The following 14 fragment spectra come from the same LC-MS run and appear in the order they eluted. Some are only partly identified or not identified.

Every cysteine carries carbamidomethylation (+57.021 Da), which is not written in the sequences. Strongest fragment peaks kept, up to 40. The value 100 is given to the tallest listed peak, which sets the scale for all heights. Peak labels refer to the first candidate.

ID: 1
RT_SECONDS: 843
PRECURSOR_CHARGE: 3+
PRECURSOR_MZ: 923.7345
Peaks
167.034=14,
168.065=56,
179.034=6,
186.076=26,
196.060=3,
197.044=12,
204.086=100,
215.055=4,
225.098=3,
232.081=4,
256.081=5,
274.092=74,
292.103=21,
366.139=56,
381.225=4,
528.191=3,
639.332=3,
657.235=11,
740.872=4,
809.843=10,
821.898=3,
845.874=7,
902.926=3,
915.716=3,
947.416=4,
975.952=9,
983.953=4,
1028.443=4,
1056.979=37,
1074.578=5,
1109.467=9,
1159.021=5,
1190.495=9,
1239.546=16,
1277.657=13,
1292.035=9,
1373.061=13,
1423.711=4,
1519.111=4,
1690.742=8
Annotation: -
First choice: no reliable match

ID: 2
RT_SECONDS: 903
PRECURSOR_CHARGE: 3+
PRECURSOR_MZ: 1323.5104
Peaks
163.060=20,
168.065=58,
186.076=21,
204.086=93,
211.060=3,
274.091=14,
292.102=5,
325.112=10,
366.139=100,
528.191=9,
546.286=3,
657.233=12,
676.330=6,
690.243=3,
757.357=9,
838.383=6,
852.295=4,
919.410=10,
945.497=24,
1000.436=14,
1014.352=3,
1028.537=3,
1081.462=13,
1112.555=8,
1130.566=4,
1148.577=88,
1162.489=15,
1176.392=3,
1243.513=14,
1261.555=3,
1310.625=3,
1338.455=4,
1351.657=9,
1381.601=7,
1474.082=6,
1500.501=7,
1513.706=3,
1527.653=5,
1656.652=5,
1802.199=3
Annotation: -
First choice: none found

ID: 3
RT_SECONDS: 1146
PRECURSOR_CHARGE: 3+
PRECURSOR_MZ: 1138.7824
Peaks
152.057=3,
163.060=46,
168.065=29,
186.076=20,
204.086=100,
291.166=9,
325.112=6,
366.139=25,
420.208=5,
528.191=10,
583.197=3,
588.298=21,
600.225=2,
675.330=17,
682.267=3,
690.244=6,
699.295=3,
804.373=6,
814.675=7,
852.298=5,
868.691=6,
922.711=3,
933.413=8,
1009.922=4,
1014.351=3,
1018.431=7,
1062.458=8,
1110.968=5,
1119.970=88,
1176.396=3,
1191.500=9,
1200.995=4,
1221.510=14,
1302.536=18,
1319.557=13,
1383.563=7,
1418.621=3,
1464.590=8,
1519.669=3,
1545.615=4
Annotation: y3 +GSK at 291.166; y4 +E at 420.208; y6 +PA at 588.298; y7 +S at 675.330; y8 +E at 804.373; y9 +E at 933.413; y10 +E at 1062.458; y11 +E at 1191.500; y12 +Q at 1319.557; y13 +V at 1418.621; y14 +T at 1519.669; b14 at 1545.615; y12-NH3 at 1302.536; b6-H2O at 600.225; b7-H2O at 699.295; ox HexNAc-2H2O at 168.065; ox HexNAc-H2O at 186.076; ox HexNAc at 204.086; ox HexHexNAc at 366.139; ox Hex2HexNAc at 528.191; Y2³⁺ at 814.675; Y3³⁺ at 868.691; Y4³⁺ at 922.711; Y0²⁺ at 1018.431; Y1²⁺ at 1119.970; Y2²⁺ at 1221.510; Y4²⁺ at 1383.563; Y5²⁺ at 1464.590
First choice: EN[+1378.4757]GTDTVQEEEESPAEGSK - 90%
Theoretical neutral mass: 3413.3259 Da
Explained intensity: 83%
Stretches of unproven order: E1-D5, G17-K19

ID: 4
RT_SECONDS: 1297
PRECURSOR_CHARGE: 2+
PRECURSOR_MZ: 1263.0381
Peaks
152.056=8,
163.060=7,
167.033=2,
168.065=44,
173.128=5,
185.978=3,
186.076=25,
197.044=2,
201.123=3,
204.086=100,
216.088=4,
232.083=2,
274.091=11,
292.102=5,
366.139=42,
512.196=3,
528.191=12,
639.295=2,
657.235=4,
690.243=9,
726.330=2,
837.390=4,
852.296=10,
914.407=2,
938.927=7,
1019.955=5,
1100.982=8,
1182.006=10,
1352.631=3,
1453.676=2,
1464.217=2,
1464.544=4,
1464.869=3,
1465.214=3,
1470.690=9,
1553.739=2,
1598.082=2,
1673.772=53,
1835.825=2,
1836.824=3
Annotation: y5 at 639.295; y6 +S at 726.330; y8 +ST at 914.407; b2 +TV at 201.123; y12-NH3 at 1352.631; a2 at 173.128; ox HexNAc-2H2O at 168.065; ox HexNAc-H2O at 186.076; ox HexNAc at 204.086; ox HexHexNAc at 366.139; ox Hex2HexNAc at 528.191; Y1²⁺ at 837.390; Y2²⁺ at 938.927; Y3²⁺ at 1019.955; Y4²⁺ at 1100.982; Y5²⁺ at 1182.006; Y0 at 1470.690; Y1 at 1673.772
First choice: TVLENSTSYEEAK, glycosylated (about 1054 Da of glycan, composition uncertain) - 90%

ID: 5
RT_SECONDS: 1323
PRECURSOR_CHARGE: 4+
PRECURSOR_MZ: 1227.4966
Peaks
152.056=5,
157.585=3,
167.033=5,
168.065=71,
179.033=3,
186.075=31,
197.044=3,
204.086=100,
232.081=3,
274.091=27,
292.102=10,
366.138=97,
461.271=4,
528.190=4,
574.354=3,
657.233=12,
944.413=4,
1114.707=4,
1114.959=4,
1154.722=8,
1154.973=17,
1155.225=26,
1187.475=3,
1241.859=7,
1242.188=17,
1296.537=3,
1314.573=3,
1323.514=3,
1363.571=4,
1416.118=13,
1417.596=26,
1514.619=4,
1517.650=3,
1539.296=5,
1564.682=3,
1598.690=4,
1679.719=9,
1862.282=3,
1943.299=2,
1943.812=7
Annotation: -
First choice: none found

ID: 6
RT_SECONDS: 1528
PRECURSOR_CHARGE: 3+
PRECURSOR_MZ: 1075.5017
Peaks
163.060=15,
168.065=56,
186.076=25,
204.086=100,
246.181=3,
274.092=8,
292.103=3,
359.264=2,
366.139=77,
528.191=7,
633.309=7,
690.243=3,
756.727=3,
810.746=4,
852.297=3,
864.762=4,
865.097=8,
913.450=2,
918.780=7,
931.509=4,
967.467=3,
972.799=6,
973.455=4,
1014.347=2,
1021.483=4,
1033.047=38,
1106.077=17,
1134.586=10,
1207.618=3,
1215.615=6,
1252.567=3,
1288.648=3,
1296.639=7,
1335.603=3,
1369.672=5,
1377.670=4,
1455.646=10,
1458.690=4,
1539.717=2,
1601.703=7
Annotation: -
First choice: no confident match

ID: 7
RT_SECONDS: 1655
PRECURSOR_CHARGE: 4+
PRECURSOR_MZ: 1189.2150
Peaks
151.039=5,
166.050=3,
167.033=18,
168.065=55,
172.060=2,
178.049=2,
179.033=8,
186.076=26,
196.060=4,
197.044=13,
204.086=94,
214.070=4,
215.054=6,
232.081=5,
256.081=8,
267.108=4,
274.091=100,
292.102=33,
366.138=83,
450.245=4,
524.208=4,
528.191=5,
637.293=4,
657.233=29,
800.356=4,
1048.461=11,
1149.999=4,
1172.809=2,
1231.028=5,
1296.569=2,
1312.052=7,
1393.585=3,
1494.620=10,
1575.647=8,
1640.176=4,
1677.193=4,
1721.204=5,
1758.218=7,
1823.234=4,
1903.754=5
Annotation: y3 +FQR at 450.245; b2 +EH at 267.108; b5 +EGA at 524.208; b6 +I at 637.293; b7 +Y at 800.356; ox HexNAc-2H2O at 168.065; ox HexNAc-H2O at 186.076; ox HexNAc at 204.086; ox NeuAc-H2O at 274.091; ox NeuAc at 292.102; ox HexHexNAc at 366.138; ox Hex2HexNAc at 528.191; ox HexHexNAcNeuAc at 657.233; Y1²⁺ at 1048.461; Y2²⁺ at 1149.999; Y3²⁺ at 1231.028; Y4²⁺ at 1312.052
First choice: EHEGAIYPDN[+2861.0001]TTDFQR - 90%
Theoretical neutral mass: 4752.8337 Da
Explained intensity: 78%
Stretches of unproven order: E1-H2, E3-A5, P8-D13, F14-R16

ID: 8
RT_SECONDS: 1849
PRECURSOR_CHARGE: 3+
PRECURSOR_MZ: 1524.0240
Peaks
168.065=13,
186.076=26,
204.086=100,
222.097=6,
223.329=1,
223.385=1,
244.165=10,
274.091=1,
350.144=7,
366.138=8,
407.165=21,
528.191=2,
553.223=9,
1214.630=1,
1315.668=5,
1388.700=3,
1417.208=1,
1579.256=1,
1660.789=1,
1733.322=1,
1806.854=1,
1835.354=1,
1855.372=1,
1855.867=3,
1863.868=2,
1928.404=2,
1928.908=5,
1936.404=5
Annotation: -
First choice: no confident match

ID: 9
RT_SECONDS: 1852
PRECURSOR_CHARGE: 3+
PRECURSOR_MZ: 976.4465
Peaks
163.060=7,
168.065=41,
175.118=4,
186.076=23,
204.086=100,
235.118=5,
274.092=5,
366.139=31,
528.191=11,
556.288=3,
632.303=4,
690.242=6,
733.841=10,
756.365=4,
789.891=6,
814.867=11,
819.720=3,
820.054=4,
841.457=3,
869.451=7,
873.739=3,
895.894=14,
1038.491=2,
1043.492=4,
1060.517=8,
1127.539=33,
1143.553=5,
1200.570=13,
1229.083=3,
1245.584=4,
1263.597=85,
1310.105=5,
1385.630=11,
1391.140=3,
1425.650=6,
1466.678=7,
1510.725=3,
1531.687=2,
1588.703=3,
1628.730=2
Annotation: -
First choice: unidentified

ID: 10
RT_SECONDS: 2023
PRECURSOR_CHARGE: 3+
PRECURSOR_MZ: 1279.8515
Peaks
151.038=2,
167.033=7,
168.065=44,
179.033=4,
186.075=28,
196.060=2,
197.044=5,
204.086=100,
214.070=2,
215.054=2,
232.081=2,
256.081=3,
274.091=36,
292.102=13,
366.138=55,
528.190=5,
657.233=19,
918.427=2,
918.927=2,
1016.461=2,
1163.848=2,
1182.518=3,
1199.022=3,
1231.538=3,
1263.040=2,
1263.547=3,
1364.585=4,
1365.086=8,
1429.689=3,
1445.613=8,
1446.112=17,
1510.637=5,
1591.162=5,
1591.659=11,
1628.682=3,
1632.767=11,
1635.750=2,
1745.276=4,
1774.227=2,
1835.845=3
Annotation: -
First choice: unassigned

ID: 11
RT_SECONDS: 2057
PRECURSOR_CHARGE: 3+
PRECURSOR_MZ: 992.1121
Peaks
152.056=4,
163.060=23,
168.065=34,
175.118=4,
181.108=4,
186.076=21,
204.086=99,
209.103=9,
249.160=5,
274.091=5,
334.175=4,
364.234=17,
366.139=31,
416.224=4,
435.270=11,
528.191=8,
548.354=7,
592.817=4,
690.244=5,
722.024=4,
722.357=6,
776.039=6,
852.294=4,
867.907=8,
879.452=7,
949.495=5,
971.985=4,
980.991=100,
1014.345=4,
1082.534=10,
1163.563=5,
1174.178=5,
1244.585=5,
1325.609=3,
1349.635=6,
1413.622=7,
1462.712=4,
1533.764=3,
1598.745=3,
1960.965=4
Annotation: y1 +R at 175.118; b3 +LLH at 364.234; b4 +A at 435.270; b5 +L at 548.354; ox HexNAc-2H2O at 168.065; ox HexNAc-H2O at 186.076; ox HexNAc at 204.086; ox HexHexNAc at 366.139; ox Hex2HexNAc at 528.191; Y2³⁺ at 722.024; Y3³⁺ at 776.039; Y0²⁺ at 879.452; Y1²⁺ at 980.991; Y2²⁺ at 1082.534; Y3²⁺ at 1163.563; Y4²⁺ at 1244.585; Y5²⁺ at 1325.609; Y1 at 1960.965; HA-CO internal at 181.108; HA internal at 209.103; Y2³⁺+i at 722.357
First choice: LLHALGGDDFLGM[+15.9949]LNR with an N-glycan of about 1216 Da, composition not settled - 90%

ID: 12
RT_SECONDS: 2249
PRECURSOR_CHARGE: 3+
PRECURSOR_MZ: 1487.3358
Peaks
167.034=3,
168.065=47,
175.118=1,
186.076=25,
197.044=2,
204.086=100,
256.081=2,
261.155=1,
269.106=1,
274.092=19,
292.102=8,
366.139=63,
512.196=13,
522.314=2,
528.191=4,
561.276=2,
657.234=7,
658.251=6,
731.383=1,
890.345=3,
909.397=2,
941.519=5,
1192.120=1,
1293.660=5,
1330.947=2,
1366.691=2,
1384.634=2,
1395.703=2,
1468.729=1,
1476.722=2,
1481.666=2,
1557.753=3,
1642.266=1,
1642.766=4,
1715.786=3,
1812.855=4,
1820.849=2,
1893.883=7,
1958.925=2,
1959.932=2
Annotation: -
First choice: no reliable match

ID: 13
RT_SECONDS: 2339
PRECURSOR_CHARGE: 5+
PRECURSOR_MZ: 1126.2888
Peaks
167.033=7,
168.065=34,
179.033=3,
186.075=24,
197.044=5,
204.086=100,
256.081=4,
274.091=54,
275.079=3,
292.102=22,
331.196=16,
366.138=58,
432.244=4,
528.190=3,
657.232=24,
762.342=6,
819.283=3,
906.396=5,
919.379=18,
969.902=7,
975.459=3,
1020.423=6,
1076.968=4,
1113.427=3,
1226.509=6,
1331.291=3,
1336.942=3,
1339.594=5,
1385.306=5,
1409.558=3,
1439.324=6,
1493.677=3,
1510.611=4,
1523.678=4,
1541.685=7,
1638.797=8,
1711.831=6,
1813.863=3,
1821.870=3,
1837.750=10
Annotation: -
First choice: not identified

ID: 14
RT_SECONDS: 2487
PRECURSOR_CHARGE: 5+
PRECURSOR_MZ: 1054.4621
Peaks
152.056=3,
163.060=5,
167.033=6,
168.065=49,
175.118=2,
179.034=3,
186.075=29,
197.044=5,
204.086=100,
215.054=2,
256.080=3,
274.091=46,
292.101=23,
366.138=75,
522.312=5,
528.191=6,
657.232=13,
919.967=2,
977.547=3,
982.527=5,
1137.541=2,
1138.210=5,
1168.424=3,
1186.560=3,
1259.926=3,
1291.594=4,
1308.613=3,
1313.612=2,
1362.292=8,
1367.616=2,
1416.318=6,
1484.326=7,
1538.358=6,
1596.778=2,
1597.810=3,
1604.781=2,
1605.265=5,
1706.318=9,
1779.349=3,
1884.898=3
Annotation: -
First choice: not identified

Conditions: Digestion protease: trypsin. Fragmentation mode: HCD.